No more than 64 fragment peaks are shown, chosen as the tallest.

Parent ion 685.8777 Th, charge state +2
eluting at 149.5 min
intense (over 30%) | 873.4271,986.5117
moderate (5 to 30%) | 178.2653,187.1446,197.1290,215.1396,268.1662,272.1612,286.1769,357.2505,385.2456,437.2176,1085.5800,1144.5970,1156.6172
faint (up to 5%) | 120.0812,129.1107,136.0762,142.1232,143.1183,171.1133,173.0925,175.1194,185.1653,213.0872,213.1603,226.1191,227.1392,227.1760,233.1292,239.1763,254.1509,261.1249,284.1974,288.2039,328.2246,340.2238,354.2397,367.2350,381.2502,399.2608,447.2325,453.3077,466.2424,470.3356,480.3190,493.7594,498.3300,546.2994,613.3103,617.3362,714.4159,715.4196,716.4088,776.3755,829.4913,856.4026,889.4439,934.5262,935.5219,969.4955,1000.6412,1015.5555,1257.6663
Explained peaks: 175.1194 y(1); 466.2424 y(4); 613.3103 y(5); 776.3755 y(6); 873.4271 y(7); 437.2176 y(7)^2; 986.5117 y(8); 493.7594 y(8)^2; 1085.5800 y(9); 1156.6172 y(10); 1257.6663 y(11); 215.1396 b(2); 286.1769 b(3); 385.2456 b(4); 498.3300 b(5); 856.4026 y(7)-NH3; 197.1290 b(2)-H2O; 268.1662 b(3)-H2O; 367.2350 b(4)-H2O; 480.3190 b(5)-H2O; 187.1446 a(2); 357.2505 a(4); 470.3356 a(5); 143.1183 int AV-CO; 171.1133 int AV; 173.0925 int TA; 185.1653 int VL-CO; 213.1603 int VL; 233.1292 int PY-CO; 254.1509 int TAV-H2O; 261.1249 int PY; 272.1612 int TAV; 284.1974 int AVL; 381.2502 int AVLP; 120.0812 imm. F; 136.0762 imm. Y
Leading candidate: ITAVLPYFGYAR - 0.99
Mass error: +1.0 ppm
Explained intensity: 83%
Protein: Ribose-phosphate pyrophosphokinase (prsAch, Q2K5U6)
Protein positions: 82-93
Organism: Rhizobium etli
Observed mass: 1369.741 Da

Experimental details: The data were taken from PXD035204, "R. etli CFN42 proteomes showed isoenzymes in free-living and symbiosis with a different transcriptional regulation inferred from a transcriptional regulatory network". Sample: Rhizobium etli CFN 42. Recorded for this sample: strain: CFN42; material: free-living cells; setting: free-living culture; time: 6 h growth; medium: minimal medium with ammonium chloride and succinate. Protease for the digest: trypsin. Acquisition details: instrument LTQ, fragmentation HCD.